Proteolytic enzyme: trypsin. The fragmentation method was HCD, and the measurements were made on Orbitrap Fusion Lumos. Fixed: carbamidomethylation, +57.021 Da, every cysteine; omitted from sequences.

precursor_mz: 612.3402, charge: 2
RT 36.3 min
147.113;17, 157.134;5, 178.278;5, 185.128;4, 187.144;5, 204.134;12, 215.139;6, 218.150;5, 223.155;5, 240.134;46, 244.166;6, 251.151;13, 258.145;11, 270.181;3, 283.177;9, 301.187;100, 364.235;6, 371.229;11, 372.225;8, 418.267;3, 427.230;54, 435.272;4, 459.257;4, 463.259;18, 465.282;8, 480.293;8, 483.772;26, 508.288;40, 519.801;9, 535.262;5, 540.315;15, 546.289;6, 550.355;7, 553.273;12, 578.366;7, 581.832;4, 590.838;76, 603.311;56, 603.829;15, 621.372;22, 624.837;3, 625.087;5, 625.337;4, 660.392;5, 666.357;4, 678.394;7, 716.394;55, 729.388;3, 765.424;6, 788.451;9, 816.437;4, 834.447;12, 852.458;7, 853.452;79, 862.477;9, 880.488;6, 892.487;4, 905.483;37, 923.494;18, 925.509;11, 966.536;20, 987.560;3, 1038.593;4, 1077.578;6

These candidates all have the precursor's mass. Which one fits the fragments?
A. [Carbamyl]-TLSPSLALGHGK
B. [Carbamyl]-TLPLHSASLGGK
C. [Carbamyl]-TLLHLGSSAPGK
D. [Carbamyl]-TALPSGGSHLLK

Candidate C, [Carbamyl]-TLLHLGSSAPGK. Series b and y, matched ions: 7 for A, 7 for B, 22 for C and 3 for D.

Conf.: 0.90
Explained peaks:
mz,ion
301.187,y3
853.452,y9
603.311,y7
716.394,y8
427.230,y9(2+)
240.134,b2-H2O
508.288,b4
905.483,b9-H2O
483.772,y10(2+)
621.372,b5
966.536,y10
923.494,b9
147.113,y1
603.829,precursor-NH3(2+)
540.315,y11(2+)
251.151,int. LH
204.134,y2
834.447,b8-H2O
371.229,b3
258.145,b2
283.177,y3-H2O
480.293,a4
372.225,y4
678.394,b6
852.458,b8
765.424,b7
546.289,y6
364.235,int. LLH
1077.578,b11
223.155,int. LH-CO
459.257,y5